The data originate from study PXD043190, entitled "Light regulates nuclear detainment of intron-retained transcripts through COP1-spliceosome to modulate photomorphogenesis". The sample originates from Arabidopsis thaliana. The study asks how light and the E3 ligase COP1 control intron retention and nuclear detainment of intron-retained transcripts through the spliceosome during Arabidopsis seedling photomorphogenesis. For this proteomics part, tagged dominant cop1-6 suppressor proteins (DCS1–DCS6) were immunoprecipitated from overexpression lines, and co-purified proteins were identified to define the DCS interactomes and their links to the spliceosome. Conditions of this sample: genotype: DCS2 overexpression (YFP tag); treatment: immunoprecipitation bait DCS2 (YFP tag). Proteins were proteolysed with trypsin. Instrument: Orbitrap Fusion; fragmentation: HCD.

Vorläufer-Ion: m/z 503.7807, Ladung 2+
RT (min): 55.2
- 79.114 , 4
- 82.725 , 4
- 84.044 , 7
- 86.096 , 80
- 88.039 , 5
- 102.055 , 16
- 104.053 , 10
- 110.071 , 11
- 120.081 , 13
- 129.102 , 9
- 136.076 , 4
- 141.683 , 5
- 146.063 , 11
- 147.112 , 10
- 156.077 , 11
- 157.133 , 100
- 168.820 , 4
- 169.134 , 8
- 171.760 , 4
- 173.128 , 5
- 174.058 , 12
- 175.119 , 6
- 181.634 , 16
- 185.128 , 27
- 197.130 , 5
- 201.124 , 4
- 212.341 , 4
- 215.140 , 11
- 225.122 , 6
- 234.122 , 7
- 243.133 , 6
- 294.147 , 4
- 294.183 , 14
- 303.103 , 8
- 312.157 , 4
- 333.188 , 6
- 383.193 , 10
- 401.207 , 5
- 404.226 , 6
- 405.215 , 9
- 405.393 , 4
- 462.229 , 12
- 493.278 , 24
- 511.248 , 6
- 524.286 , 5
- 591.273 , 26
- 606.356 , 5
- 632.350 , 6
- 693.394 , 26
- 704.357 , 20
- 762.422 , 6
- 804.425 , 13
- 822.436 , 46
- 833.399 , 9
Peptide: AIESIAQFK
Reliability: very high
Elemental formula: C46H75N11O14; Calculated mass: 1005.5495 Da; Precursor mass error: -2.6 ppm; Explained intensity: 64%; Cleavages seen: 6 of 8; Order not fixed by the main ion series: A1-I2, A6-Q7
Explained peaks: {"147.11": "y1+", "294.18": "y2+", "493.28": "y4+", "606.36": "y5+", "693.39": "y6+", "822.44": "y7+", "185.13": "b2+", "401.21": "b4+", "129.10": "y1-H2O+", "404.23": "y3-H2O+", "405.22": "y3-NH3+", "804.43": "y7-H2O+", "383.19": "b4-H2O+", "157.13": "a2+", "173.13": "internal SI-CO", "201.12": "internal SI", "215.14": "internal IE-CO", "225.12": "internal IE-H2O", "243.13": "internal IE", "84.04": "imm E-H2O", "86.10": "imm L/I", "102.06": "imm E", "120.08": "imm F"}